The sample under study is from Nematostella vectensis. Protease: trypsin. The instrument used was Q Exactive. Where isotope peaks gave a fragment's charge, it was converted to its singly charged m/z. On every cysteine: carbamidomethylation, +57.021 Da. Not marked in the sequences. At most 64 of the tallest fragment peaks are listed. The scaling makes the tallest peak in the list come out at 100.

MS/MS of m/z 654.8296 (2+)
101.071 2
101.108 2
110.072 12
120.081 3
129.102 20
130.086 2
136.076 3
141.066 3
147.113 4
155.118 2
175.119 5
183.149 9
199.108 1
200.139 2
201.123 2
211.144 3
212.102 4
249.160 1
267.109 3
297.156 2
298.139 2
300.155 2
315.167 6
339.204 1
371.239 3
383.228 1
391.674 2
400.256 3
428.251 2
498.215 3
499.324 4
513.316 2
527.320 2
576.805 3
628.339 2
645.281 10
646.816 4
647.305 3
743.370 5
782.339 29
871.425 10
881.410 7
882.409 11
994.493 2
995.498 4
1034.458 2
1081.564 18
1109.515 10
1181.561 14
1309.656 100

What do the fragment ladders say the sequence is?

The precursor, m/z 654.8296 with charge state 2+, has neutral mass 1307.645 Da.

The y series goes from the C-terminus, and its starting value is water plus a proton (19.018):
y1 175.119: +156.101 = R
y3 498.215: +323.096 = possibly C(+57.02) + Y (order not shown)
y4 645.281: +147.066 = F
y5 782.339: +137.058 = H
y6 881.410: +99.071 = V
y7 994.493: +113.083 = L/I
y8 1109.515: +115.022 = D
How far from the last y ion to MH+? 199.14 = possibly A + K (order not shown)

Reading from the N-terminal end, the b series starts at a proton (1.007):
b2 200.139: +199.132 = possibly A + K (order not shown)
b3 315.167: +115.028 = D
b4 428.251: +113.084 = L/I
b5 527.320: +99.069 = V

Sequence with mass gaps: <199.132>DLVHF<323.096>R. I and L are not distinguished.

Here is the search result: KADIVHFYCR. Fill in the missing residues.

KA accounts for the 199.132 gap (calc. 199.132).
YC(cam) accounts for the 323.096 gap (calc. 323.094).
Whole peptide: calculated 1307.644 Da, measured 1307.645.

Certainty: 0.99
Identified fragments: 101.108 a1 | 110.072 imm(H) | 120.081 imm(F) | 136.076 imm(Y) | 175.119 y1 | 200.139 b2 | 297.156 b3-H2O | 298.139 b3-NH3 | 300.155 int(ADI) | 315.167 b3 | 391.674 y5²⁺ | 400.256 a4 | 428.251 b4 | 498.215 y3 | 499.324 a5 | 527.320 b5 | 645.281 y4 | 782.339 y5 | 881.410 y6 | 994.493 y7 | 1109.515 y8